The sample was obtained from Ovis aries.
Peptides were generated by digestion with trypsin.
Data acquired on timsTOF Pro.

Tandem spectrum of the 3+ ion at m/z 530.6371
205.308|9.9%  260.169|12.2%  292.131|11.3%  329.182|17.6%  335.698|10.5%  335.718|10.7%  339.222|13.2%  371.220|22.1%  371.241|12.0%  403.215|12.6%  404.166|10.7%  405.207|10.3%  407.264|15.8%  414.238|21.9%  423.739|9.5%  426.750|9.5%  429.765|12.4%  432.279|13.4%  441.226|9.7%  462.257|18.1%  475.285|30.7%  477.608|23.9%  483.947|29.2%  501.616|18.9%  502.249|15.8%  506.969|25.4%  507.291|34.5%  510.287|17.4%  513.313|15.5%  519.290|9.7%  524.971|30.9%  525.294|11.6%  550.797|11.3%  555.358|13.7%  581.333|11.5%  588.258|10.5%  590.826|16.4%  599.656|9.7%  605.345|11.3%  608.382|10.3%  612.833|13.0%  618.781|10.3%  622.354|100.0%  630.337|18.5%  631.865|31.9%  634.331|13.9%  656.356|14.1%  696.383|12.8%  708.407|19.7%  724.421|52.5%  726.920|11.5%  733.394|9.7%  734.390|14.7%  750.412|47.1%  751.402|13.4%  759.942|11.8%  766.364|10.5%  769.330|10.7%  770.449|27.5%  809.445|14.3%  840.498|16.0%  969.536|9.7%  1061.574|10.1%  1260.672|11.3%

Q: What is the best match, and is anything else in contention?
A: AAGKGKLDVQFSGLAK (confidence 0.99)

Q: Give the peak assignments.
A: 292.131 [FSG internal] | 329.182 [SGLA internal] | 371.220 [b8++] | 371.241 [GKGK internal] | 414.238 [GKLD internal] | 475.285 [y5] | 513.313 [b6] | 524.971 [parent-NH3+++] | 608.382 [b7-H2O] | 622.354 [y6] | 630.337 [b13++] | 631.865 [y12++] | 724.421 [y14++] | 733.394 [y7-NH3] | 750.412 [y7] | 759.942 [y15++] | 840.498 [b9]

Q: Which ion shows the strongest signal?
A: m/z 622.354 is due to y6, that is, the last 6 residues (FSGLAK), charge 1+.

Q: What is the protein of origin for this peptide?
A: Filamin A (FLNA, A0AC11E040), residues 961 to 976 (other genes whose proteins hold it: 1).